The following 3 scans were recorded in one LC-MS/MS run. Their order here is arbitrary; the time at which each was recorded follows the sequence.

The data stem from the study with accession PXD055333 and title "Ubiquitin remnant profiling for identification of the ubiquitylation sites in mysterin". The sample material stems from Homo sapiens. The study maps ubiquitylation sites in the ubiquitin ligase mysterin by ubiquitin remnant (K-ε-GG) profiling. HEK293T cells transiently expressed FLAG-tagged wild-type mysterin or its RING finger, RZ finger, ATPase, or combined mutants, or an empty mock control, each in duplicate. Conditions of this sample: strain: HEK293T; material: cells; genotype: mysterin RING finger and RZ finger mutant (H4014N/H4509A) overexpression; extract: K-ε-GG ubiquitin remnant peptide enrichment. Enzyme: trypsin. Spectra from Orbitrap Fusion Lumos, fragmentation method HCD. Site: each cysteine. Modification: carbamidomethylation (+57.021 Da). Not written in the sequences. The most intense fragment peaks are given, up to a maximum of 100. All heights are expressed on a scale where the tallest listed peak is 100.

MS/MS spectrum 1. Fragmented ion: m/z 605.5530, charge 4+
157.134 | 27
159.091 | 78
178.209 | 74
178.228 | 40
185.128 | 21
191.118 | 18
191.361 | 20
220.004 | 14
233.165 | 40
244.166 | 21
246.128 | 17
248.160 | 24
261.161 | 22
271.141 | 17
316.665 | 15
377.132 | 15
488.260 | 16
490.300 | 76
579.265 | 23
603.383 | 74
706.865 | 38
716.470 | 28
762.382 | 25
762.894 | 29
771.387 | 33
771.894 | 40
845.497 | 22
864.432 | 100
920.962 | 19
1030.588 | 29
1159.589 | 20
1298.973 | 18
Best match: LAFSCIWEMNHNAEILK(gg)TK
Posterior probability: 99%
Other contenders: nothing close
Peak identities: 248.160 (y2 +TK) | 490.300 (y3 +K(gg)) | 603.383 (y4 +L) | 716.470 (y5 +I) | 845.497 (y6 +E) | 1030.588 (y8 +NA) | 706.865 (y11^2 +MNH) | 771.387 (y12^2 +E) | 864.432 (y13^2 +W) | 920.962 (y14^2 +I) | 185.128 (b2 +LA) | 579.265 (b5 +FSC) | 762.382 (y12-H2O^2) | 157.134 (a2) | 159.091 (immonium W) | 771.894 (y12^2 iso1)
Recorded at 77.0 min

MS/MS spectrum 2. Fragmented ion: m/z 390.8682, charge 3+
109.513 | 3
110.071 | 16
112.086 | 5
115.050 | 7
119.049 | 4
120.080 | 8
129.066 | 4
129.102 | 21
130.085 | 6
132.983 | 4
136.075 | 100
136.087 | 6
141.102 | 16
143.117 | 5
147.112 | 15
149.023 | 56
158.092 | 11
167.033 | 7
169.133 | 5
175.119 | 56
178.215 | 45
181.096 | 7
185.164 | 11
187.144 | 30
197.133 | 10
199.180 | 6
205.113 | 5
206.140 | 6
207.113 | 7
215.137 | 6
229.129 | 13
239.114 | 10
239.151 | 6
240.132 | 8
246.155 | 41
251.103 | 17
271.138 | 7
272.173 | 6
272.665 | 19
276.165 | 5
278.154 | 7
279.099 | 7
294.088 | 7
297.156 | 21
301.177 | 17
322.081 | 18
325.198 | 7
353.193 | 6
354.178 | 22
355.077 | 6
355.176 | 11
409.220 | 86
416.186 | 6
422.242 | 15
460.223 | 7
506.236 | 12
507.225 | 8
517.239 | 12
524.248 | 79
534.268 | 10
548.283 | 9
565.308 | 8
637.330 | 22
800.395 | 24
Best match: QK(gg)YLDYAR
Posterior probability: 99%
Other contenders: nothing close
Peak identities: 175.119 (y1 +R) | 246.155 (y2 +A) | 409.220 (y3 +Y) | 205.113 (y3^2) | 524.248 (y4 +D) | 637.330 (y5 +L) | 800.395 (y6 +Y) | 534.268 (b3 +QK(gg)Y) | 158.092 (y1-NH3) | 229.129 (y2-NH3) | 506.236 (y4-H2O) | 507.225 (y4-NH3) | 353.193 (b2-H2O) | 354.178 (b2-NH3) | 517.239 (b3-NH3) | 251.103 (internal DY-CO) | 279.099 (internal DY) | 112.086 (immonium R-NH3) | 136.075 (immonium Y)
Recorded at 43.5 min

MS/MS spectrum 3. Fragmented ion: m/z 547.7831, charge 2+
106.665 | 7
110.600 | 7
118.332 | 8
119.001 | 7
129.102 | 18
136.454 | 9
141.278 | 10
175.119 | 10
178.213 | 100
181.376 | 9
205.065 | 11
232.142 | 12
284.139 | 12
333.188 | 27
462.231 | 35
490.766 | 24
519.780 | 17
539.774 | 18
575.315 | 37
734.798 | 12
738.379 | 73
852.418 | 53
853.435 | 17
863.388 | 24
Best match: K(gg)NYLETGR
Posterior probability: 99%
Other contenders: nothing close
Peak identities: 175.119 (y1 +R) | 232.142 (y2 +G) | 333.188 (y3 +T) | 462.231 (y4 +E) | 575.315 (y5 +L) | 738.379 (y6 +Y) | 852.418 (y7 +N)
Recorded at 36.7 min